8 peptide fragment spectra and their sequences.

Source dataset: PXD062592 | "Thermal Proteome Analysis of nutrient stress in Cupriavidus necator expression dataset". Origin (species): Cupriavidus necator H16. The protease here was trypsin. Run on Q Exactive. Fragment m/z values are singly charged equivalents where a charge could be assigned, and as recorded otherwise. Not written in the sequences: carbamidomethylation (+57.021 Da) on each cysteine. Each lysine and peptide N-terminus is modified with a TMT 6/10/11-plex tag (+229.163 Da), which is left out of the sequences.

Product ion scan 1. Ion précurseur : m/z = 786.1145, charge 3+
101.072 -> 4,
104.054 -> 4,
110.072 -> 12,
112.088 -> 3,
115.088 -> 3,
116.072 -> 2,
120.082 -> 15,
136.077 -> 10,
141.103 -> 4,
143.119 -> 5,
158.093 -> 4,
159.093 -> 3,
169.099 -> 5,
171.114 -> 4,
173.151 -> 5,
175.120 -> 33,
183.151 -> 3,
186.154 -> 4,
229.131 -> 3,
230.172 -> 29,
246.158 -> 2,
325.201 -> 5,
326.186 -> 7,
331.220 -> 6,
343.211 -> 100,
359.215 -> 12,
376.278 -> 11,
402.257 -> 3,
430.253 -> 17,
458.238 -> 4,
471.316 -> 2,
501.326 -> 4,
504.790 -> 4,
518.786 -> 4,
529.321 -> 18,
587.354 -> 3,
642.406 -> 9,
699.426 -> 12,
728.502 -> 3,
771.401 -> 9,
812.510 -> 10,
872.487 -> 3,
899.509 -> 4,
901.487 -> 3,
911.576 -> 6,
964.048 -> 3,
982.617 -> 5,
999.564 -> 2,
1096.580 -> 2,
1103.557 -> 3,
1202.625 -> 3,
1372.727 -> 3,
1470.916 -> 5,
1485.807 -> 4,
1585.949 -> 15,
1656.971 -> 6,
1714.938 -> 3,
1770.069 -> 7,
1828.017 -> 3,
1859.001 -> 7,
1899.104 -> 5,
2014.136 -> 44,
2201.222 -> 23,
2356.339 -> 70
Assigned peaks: [(175.120, "y1"), (246.158, "y2"), (343.211, "y3"), (458.238, "y4"), (771.401, "y7"), (1714.938, "y14"), (1828.017, "y15"), (964.048, "y16(2+)"), (999.564, "y17(2+)"), (359.215, "b1"), (430.253, "b2"), (529.321, "b3"), (642.406, "b4"), (699.426, "b5"), (812.510, "b6"), (911.576, "b7"), (982.617, "b8"), (1470.916, "b10"), (1585.949, "b11"), (1656.971, "b12"), (1770.069, "b13"), (1899.104, "b14"), (2014.136, "b15"), (158.093, "y1-NH3"), (229.131, "y2-NH3"), (325.201, "y3-H2O"), (326.186, "y3-NH3"), (331.220, "a1"), (402.257, "a2"), (501.326, "a3"), (2356.339, "parent"), (141.103, "int. PA-CO"), (143.119, "int. AV-CO"), (169.099, "int. PA"), (171.114, "int. AV"), (104.054, "Imm-M"), (112.088, "Imm-R-NH3"), (230.172, "tag ion")]
Candidates, best first:
- EAVLGLVAMKDALEDPAR - very high
Error: -0.9 ppm | Measured neutral mass: 2355.322 Da

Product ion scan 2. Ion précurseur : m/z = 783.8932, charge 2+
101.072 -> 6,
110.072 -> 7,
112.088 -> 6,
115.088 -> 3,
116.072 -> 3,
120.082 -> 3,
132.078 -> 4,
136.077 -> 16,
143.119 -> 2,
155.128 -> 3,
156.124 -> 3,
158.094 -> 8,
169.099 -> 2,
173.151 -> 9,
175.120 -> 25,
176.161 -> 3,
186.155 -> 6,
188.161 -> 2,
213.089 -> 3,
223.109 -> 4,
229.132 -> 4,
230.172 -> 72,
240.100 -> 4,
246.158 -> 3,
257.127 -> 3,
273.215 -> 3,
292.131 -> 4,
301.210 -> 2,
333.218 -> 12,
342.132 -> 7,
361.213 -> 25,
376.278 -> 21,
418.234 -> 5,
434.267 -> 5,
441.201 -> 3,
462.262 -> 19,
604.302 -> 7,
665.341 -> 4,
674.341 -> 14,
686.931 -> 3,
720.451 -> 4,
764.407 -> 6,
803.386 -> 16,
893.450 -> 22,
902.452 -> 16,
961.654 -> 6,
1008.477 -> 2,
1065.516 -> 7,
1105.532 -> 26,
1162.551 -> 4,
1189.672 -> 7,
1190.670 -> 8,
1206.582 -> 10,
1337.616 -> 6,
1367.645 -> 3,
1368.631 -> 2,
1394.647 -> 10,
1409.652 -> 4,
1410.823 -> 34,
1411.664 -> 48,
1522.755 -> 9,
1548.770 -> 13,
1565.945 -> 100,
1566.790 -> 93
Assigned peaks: [(175.120, "y1"), (246.158, "y2"), (665.341, "y5"), (764.407, "y6"), (893.450, "y7"), (1008.477, "y8"), (1105.532, "y9"), (1206.582, "y10"), (361.213, "b1"), (462.262, "b2"), (674.341, "b4"), (803.386, "b5"), (902.452, "b6"), (1065.516, "b7"), (158.094, "y1-NH3"), (229.132, "y2-NH3"), (333.218, "a1"), (434.267, "a2"), (1566.790, "parent"), (342.132, "int. PDE"), (441.201, "int. PDEV"), (101.072, "Imm-Q"), (112.088, "Imm-R-NH3"), (136.077, "Imm-Y"), (230.172, "tag ion")]
Candidates, best first:
- MTPDEVYQQAR - very high
Error: +0.5 ppm | Measured neutral mass: 1565.772 Da

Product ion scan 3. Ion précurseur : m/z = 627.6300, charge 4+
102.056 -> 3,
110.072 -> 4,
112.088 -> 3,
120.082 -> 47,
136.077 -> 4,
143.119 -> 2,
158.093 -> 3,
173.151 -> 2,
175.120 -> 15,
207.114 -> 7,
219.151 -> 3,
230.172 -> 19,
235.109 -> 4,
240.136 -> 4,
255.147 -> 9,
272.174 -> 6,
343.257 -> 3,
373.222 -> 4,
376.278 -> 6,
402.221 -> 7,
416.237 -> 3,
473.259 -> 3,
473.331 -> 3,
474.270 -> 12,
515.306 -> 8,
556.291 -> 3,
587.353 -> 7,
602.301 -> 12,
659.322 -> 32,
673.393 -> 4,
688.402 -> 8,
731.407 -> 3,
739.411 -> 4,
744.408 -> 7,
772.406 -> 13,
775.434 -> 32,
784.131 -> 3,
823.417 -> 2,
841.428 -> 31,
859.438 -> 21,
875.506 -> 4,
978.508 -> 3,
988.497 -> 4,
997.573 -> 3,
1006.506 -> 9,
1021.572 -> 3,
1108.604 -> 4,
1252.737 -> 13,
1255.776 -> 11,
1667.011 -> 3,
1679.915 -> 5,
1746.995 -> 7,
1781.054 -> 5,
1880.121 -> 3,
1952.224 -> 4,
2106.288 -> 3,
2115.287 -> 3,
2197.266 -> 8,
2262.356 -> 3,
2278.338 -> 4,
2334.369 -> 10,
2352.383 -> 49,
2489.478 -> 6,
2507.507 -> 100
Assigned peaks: [(175.120, "y1"), (556.291, "y4"), (1252.737, "y8"), (1667.011, "y10"), (1781.054, "y11"), (1880.121, "y12"), (2106.288, "y14"), (402.221, "b2"), (515.306, "b3"), (1255.776, "b8"), (1952.224, "b12"), (2115.287, "b13"), (2262.356, "b14"), (158.093, "y1-NH3"), (2507.507, "parent"), (102.056, "Imm-E"), (112.088, "Imm-R-NH3"), (120.082, "Imm-F"), (136.077, "Imm-Y"), (230.172, "tag ion")]
Candidates, best first:
- GDIIVNGKPIKEYFAR - very high
Error: +1.1 ppm | Measured neutral mass: 2506.491 Da

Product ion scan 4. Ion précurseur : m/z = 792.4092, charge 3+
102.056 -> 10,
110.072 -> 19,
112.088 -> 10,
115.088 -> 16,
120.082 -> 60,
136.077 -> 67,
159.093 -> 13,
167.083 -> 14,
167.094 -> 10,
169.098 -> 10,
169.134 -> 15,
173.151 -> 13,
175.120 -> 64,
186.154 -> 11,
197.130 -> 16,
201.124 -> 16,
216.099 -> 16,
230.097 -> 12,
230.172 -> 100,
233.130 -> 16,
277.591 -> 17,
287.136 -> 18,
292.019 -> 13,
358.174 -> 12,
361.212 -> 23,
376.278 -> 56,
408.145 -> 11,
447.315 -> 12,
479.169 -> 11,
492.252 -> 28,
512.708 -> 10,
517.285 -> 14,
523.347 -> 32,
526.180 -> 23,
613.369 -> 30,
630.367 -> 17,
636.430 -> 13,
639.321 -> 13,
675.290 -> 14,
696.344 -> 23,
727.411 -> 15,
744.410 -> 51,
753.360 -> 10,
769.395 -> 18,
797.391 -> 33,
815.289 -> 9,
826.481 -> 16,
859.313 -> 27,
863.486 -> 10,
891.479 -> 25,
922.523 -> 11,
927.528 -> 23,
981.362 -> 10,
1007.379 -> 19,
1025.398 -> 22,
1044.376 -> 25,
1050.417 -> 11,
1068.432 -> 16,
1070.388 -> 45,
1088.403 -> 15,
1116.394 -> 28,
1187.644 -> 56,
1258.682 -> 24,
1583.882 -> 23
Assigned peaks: [(376.278, "y1"), (523.347, "y2"), (636.430, "y3"), (922.523, "y6"), (517.285, "b3"), (630.367, "b4"), (744.410, "b5"), (891.479, "b6"), (863.486, "a6"), (102.056, "Imm-E"), (120.082, "Imm-F"), (136.077, "Imm-Y"), (230.172, "tag ion")]
Candidates, best first:
- ASELNFYGNVEGNDIFK - high
Error: -6.4 ppm | Measured neutral mass: 2374.206 Da

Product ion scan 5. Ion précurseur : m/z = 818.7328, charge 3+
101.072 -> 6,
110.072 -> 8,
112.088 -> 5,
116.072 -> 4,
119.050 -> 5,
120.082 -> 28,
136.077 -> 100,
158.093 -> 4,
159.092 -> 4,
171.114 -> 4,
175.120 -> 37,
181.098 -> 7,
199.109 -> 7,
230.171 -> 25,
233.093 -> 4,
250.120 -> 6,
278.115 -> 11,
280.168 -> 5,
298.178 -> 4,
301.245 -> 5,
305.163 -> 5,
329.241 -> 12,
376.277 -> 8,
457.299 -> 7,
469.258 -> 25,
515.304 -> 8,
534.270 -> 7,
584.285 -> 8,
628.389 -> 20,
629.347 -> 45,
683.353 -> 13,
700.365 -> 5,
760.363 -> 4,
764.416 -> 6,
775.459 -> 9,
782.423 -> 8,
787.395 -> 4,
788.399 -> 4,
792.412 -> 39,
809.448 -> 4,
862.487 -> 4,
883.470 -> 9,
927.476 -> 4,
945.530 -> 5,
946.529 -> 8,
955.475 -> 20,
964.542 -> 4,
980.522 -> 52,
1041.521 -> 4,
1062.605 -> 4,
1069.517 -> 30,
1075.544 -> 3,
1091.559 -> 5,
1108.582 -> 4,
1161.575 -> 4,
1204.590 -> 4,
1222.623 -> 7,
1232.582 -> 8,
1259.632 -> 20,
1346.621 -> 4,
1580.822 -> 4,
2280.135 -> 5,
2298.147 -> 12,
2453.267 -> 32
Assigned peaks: [(175.120, "y1"), (469.258, "y3"), (584.285, "y4"), (683.353, "y5"), (782.423, "y6"), (883.470, "y7"), (980.522, "y8"), (1108.582, "y9"), (1222.623, "y10"), (329.241, "b1"), (457.299, "b2"), (629.347, "b4"), (792.412, "b5"), (955.475, "b6"), (1069.517, "b7"), (1232.582, "b8"), (1346.621, "b9"), (158.093, "y1-NH3"), (305.163, "y2-NH3"), (764.416, "y6-H2O"), (1091.559, "y9-NH3"), (301.245, "a1"), (927.476, "a6"), (1041.521, "a7"), (1204.590, "a8"), (171.114, "int. PT-CO"), (181.098, "int. PT-H2O"), (199.109, "int. PT"), (250.120, "int. YN-CO"), (278.115, "int. YN"), (280.168, "int. PTV-H2O"), (298.178, "int. PTV"), (101.072, "Imm-Q"), (112.088, "Imm-R-NH3"), (120.082, "Imm-F"), (136.077, "Imm-Y"), (230.171, "tag ion")]
Candidates, best first:
- VQGDYYNYNQPTVVDFFR - very high
Error: -3.6 ppm | Measured neutral mass: 2453.177 Da

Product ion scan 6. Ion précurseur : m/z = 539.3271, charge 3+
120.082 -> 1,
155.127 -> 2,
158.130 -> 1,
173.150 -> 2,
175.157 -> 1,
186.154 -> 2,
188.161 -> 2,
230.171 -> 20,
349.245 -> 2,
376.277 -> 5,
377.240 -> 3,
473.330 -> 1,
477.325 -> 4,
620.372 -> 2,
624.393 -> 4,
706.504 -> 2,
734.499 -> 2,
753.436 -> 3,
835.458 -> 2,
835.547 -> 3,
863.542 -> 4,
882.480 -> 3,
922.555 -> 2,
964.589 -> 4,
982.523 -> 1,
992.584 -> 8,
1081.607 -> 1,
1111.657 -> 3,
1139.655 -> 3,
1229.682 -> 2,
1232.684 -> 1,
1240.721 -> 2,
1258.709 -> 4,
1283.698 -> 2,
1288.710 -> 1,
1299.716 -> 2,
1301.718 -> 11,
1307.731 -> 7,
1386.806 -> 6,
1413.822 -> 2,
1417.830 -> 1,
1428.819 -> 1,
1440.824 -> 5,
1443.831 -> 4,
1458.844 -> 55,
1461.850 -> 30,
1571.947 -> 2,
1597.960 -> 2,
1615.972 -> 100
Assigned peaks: [(376.277, "y1"), (477.325, "y2"), (624.393, "y3"), (753.436, "y4"), (882.480, "y5"), (620.372, "y6(2+)"), (377.240, "b1"), (734.499, "b2"), (863.542, "b3"), (992.584, "b4"), (1139.655, "b5"), (349.245, "a1"), (706.504, "a2"), (835.547, "a3"), (964.589, "a4"), (1111.657, "a5"), (1615.972, "parent"), (120.082, "Imm-F"), (230.171, "tag ion")]
Candidates, best first:
- FKEEFTK - very high
Error: +0.3 ppm | Measured neutral mass: 1614.959 Da

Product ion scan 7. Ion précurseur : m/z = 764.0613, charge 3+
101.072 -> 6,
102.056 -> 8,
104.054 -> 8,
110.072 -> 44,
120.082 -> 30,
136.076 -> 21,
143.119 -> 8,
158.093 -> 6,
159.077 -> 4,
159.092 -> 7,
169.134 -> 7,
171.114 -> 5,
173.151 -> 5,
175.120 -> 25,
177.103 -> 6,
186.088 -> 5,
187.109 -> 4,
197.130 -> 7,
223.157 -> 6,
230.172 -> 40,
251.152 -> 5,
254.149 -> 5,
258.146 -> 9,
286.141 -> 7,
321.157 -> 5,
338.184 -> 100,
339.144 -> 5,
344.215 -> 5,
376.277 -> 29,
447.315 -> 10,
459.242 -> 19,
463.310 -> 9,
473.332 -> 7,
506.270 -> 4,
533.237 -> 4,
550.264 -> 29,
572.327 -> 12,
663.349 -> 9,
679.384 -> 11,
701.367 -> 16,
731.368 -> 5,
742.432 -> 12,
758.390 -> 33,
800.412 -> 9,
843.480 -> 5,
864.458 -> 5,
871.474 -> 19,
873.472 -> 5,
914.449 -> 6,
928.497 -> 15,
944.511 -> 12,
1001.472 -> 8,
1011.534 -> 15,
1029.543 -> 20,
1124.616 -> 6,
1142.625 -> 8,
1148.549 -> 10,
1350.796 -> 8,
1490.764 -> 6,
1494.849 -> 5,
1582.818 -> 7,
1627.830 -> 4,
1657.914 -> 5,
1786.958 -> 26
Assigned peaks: [(175.120, "y1"), (338.184, "y2"), (550.264, "y4"), (663.349, "y5"), (800.412, "y6"), (914.449, "y7"), (1001.472, "y8"), (1148.549, "y9"), (344.215, "b1"), (459.242, "b2"), (572.327, "b3"), (701.367, "b4"), (758.390, "b5"), (871.474, "b6"), (928.497, "b7"), (1029.543, "b8"), (1142.625, "b9"), (1490.764, "b12"), (1627.830, "b13"), (158.093, "y1-NH3"), (321.157, "y2-NH3"), (533.237, "y4-NH3"), (1011.534, "b8-H2O"), (1124.616, "b9-H2O"), (843.480, "a6"), (143.119, "int. GL-CO"), (159.077, "int. GT"), (171.114, "int. GL"), (223.157, "int. HI-CO"), (251.152, "int. HI"), (339.144, "int. SNH"), (102.056, "Imm-E"), (110.072, "Imm-H"), (120.082, "Imm-F"), (136.076, "Imm-Y"), (230.172, "tag ion")]
Candidates, best first:
- NDIEGLGTLFSNHIPDYR - very high
Error: +1.2 ppm | Measured neutral mass: 2289.162 Da

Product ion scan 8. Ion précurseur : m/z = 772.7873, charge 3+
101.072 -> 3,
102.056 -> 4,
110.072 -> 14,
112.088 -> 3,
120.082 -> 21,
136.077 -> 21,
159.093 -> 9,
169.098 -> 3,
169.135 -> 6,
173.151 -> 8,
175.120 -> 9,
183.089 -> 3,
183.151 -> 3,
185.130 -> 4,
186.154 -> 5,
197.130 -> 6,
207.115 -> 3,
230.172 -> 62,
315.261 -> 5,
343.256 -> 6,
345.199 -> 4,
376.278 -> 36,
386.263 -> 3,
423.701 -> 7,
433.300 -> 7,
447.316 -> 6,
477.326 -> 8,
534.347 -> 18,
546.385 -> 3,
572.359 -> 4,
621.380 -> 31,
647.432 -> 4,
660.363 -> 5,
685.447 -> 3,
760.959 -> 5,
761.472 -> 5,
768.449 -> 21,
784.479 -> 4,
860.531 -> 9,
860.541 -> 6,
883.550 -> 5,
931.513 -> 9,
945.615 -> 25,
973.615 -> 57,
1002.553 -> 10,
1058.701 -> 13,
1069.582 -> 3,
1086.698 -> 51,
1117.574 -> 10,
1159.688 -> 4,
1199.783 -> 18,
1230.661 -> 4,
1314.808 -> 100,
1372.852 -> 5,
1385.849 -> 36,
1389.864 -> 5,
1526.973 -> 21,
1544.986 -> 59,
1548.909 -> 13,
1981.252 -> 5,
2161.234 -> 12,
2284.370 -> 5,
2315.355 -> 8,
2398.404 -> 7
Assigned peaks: [(376.278, "y1"), (477.326, "y2"), (534.347, "y3"), (621.380, "y4"), (768.449, "y5"), (931.513, "y6"), (1002.553, "y7"), (1117.574, "y8"), (1230.661, "y9"), (345.199, "b1"), (860.531, "b4"), (973.615, "b5"), (1086.698, "b6"), (1199.783, "b7"), (1314.808, "b8"), (1385.849, "b9"), (1548.909, "b10"), (945.615, "a5"), (1058.701, "a6"), (120.082, "Imm-F"), (136.077, "Imm-Y"), (230.172, "tag ion")]
Candidates, best first:
- DKTGLIIDAYFSGTK - very high
Error: +2.4 ppm | Measured neutral mass: 2315.340 Da